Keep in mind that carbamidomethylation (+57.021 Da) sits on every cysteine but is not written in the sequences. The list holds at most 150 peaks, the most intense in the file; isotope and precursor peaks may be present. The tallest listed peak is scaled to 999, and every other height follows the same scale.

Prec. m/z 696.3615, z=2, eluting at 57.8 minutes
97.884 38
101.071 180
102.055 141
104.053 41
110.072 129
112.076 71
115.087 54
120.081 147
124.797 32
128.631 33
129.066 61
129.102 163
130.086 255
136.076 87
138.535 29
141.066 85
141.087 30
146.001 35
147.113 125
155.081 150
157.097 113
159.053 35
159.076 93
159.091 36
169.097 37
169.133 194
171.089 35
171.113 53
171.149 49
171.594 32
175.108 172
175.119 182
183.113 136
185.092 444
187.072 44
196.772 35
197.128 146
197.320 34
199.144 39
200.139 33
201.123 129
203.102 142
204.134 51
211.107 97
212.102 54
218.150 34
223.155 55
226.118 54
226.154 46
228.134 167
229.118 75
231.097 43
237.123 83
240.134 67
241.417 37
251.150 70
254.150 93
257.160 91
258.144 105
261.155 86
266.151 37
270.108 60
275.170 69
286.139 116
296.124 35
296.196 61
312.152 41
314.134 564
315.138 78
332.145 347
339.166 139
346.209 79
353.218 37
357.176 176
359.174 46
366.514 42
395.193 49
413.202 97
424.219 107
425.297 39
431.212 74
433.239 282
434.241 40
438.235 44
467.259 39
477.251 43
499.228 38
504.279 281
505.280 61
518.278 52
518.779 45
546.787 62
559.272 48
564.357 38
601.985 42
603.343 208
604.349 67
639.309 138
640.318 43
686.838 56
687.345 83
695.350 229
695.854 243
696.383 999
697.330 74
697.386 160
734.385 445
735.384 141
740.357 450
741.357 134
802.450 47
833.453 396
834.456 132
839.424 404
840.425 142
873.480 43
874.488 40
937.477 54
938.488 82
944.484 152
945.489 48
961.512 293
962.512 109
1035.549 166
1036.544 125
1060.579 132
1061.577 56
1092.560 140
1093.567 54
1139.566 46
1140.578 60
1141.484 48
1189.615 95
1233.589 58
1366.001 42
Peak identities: 101.071 is Imm-Q, 102.055 is Imm-E, 104.053 is Imm-M, 129.102 is y1-H2O, 130.086 is y1-NH3, 141.066 is int AS-H2O, 147.113 is y1, 159.076 is int AS, 171.113 is int VA, 175.108 is a2, 185.092 is b2-H2O, 200.139 is int VQ-CO, 201.123 is int EV-CO, 203.102 is b2, 211.107 is int EV-H2O, 228.134 is int VQ, 229.118 is int EV, 231.097 is int TE, 257.160 is y2-H2O, 258.144 is y2-NH3, 275.170 is y2, 314.134 is b3-H2O, 315.138 is b3-H2O isotope, 332.145 is b3, 339.166 is int EVQ-H2O, 346.209 is y3, 357.176 is int EVQ, 359.174 is int QVM, 413.202 is b4-H2O, 431.212 is b4, 433.239 is y4, 434.241 is y4 isotope, 504.279 is y5, 505.280 is y5 isotope, 559.272 is b5, 603.343 is y6, 604.349 is y6 isotope, 734.385 is y7, 735.384 is y7 isotope, 833.453 is y8, 834.456 is y8 isotope, 944.484 is y9-NH3, 945.489 is y9-NH3 isotope, 961.512 is y9, 962.512 is y9 isotope, 1060.579 is y10, 1061.577 is y10 isotope, 1189.615 is y11
Sequences that fit:
1. TTEVQVMVASAQK (99%)
Mods: none
Elemental formula: C58H102N16O21S
Calculated monoisotopic mass: 1390.7126 Da
Matched intensity: 48%
Bonds covered: 11 of 12
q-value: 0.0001
Protein match: histidine--tRNA ligase (hars, A0A8C4DQP7)
Protein positions: 445-457
Residues the ladder does not order: none

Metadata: Sample origin: Dicentrarchus labrax. Proteolytic enzyme: trypsin. Data acquired on Q Exactive.